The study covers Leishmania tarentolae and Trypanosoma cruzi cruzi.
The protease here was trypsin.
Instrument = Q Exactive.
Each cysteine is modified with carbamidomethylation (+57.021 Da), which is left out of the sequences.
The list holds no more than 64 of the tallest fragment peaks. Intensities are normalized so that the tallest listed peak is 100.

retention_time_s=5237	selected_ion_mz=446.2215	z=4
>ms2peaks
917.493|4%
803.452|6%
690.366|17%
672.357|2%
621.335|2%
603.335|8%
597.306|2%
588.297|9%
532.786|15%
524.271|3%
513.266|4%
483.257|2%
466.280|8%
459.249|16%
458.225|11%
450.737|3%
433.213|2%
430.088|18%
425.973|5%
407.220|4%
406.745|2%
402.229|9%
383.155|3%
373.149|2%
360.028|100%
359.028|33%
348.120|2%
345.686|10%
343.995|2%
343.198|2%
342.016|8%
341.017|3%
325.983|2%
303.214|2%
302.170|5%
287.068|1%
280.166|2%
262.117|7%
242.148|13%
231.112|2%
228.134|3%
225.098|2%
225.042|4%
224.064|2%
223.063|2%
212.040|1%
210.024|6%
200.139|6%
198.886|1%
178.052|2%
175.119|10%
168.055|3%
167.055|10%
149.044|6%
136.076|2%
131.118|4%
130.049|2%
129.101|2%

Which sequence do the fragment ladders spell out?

Charge 4+ and m/z 446.2215 put the neutral mass of the precursor at 1780.857 Da.

Take water plus a proton (19.018) as the start and read the y series from the C-terminus:
y1 175.119: +156.101 = R
y2 303.214: +128.095 = K
y3 466.280: +163.066 = Y
y4 603.335: +137.055 = H
y5 690.366: +87.031 = S
y6 803.452: +113.086 = L/I
y7 917.493: +114.041 = N
Mass difference, last y ion to MH+: 864.37 = residues not identified by this step

With a proton (1.007) as the starting point, the b ladder from the N-terminus reads:
b2 242.148: +241.141 = a gap that may be L/I + Q (this step gives no order)
b3 343.198: +101.050 = T
b4 458.225: +115.027 = D

Joining the ladders at b 458.225 and y 917.493: 407.15 = residues not identified by this step

The steps fix [gap 241.141]TD[gap 407.15]NLSHYKR, where a mass stands for residues that they leave open. Any L could be I.

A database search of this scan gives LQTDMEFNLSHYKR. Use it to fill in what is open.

241.141 = LQ (calculated 241.143)
407.15 = MEF (calculated 407.151)
Peptide mass: 1780.857 Da (calculated).

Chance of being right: 0.99
Annotated peaks:
m/z 136.076: Y immonium
m/z 175.119: y1
m/z 242.148: b2
m/z 302.170: y4++
m/z 303.214: y2
m/z 343.198: b3
m/z 345.686: y5++
m/z 348.120: internal TDM
m/z 402.229: y6++
m/z 450.737: y7-NH3++
m/z 458.225: b4
m/z 459.249: y7++
m/z 466.280: y3
m/z 524.271: y8-NH3++
m/z 532.786: y8++
m/z 588.297: y9-H2O++
m/z 597.306: y9++
m/z 603.335: y4
m/z 672.357: y5-H2O
m/z 690.366: y5
m/z 803.452: y6
m/z 917.493: y7